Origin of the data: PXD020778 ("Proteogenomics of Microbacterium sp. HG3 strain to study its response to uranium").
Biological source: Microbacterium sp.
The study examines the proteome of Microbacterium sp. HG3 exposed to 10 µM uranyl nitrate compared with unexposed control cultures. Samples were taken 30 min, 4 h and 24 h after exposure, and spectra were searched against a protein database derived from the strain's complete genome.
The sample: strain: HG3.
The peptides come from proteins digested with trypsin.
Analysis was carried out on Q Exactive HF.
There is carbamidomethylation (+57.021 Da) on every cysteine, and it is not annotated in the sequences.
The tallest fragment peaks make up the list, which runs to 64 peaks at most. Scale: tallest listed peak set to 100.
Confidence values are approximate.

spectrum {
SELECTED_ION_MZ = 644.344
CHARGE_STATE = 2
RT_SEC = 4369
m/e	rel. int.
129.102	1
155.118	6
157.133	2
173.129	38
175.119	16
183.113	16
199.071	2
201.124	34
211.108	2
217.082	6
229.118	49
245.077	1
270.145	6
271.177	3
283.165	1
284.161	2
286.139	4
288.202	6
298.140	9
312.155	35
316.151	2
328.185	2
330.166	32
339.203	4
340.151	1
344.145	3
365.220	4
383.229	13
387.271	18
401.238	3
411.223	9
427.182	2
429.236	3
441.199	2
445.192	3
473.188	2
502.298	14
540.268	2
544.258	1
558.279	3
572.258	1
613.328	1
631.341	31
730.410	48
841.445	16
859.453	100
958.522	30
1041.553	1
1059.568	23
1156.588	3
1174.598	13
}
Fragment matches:
175.12 y1 +R
288.20 y2 +L
387.27 y3 +V
502.30 y4 +D
631.34 y5 +E
730.41 y6 +V
859.45 y7 +E
958.52 y8 +V
1059.57 y9 +T
1174.60 y10 +D
229.12 b2 +LD
330.17 b3 +T
429.24 b4 +V
558.28 b5 +E
271.18 y2-NH3
613.33 y5-H2O
841.45 y7-H2O
1041.55 y9-H2O
1156.59 y10-H2O
211.11 b2-H2O
312.16 b3-H2O
411.22 b4-H2O
540.27 b5-H2O
201.12 a2
401.24 a4
199.07 internal-DT-H2O
217.08 internal-DT
245.08 internal-ED
298.14 internal-DTV-H2O
316.15 internal-DTV
328.19 internal-VEV
344.15 internal-VED
445.19 internal-DTVE
473.19 internal-EVED
Candidates: {"LDTVEVEDVLR": "secure, 99%"}
Modified residues: none
Formula: C55H94N14O21
Matched intensity: 84%
Bonds covered: 10 of 10
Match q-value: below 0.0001
Observed mass: 1286.673 Da
Stretches of unproven order: none